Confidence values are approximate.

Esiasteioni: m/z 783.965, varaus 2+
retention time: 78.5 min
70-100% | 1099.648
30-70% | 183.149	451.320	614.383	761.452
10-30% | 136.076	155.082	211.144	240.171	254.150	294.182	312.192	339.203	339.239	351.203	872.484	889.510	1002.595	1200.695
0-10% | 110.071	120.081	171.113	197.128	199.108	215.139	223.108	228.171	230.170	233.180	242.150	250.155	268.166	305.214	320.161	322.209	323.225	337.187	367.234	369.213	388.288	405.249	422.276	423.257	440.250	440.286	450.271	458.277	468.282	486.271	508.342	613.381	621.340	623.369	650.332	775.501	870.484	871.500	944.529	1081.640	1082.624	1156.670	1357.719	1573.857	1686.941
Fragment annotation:
120.081  imm. F
136.076  imm. Y
155.082  internal GP
171.113  internal TP-CO
183.149  internal PI-CO
197.128  internal IT-H2O
199.108  internal TP
211.144  internal PI
215.139  internal IT
242.150  internal LQ
254.150  b3
268.166  internal GPI
294.182  internal PIT-H2O
305.214  intact tag
312.192  internal PIT
339.203  internal PLQ
339.239  a4
367.234  b4
369.213  internal GPIT
440.250  internal TPLQ
440.286  a5
450.271  b5-H2O
451.320  y1
468.282  b5
486.271  internal PLQF
614.383  y2
761.452  y3
871.500  y4-H2O
872.484  y4-NH3
889.510  y4
1002.595  y5
1082.624  y6-NH3
1099.648  y6
1200.695  y7
Assignment: VGPITPLQFYK[+304.2071]
Certainty: 99%
Theoretical neutral mass: 1565.9142 Da | Backbone bonds with an ion: 8 of 10 | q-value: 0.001 | From protein: Bleomycin hydrolase (Blmh, P70645) | Organism: Rattus norvegicus | Precursor neutral mass: 1565.915 Da | Residues whose order the peaks leave open: V1-P3

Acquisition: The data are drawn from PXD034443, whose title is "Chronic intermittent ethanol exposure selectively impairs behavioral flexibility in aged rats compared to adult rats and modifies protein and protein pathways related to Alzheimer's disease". Derived from Rattus norvegicus. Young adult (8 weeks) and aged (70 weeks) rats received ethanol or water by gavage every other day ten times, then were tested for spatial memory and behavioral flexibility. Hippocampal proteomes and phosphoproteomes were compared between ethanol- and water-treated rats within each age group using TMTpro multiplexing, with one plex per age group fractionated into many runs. Sample conditions: material: hippocampus; time: young adult (8 weeks old at start); tmt mix: ethanol gavage and water gavage rats; fraction: 13. The protein sample was treated with trypsin for digestion. Data acquired on Q Exactive HF.